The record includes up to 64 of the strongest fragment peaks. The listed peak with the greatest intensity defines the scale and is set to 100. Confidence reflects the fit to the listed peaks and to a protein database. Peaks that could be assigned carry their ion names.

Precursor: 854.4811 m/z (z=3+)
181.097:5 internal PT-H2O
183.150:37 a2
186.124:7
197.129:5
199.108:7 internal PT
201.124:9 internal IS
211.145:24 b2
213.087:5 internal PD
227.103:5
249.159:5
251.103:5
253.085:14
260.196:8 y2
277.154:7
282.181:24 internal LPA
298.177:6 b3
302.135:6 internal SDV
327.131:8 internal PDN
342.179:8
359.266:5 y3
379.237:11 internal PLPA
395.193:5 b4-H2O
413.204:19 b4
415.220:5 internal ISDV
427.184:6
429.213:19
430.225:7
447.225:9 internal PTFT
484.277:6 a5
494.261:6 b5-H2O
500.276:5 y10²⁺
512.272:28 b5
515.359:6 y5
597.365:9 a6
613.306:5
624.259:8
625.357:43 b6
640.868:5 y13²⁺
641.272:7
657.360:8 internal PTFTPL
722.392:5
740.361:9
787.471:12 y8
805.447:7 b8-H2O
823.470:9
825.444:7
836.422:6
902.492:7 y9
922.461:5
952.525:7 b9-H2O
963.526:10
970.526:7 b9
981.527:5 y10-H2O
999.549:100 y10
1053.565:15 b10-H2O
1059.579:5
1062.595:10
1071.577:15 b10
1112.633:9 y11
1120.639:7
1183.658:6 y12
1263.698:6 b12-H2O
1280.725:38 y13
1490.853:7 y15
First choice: PISDVLPTFTPLPALPDNSAGVVLK [firm]
Modifications: none; Formula: C119H193N27O35; Calculated monoisotopic mass: 2560.4152 Da; Protein: Thyroid receptor-interacting protein 11 (TRIP11, Q15643); Organism: Homo sapiens; Neutral mass: 2560.421 Da; Order taken from the database: P1-I2, P7-F9, P11-L12, N18-A20, G21-V22, L24-K25

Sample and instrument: This sample is of Homo sapiens origin. The protease here was trypsin. Fragmented using HCD.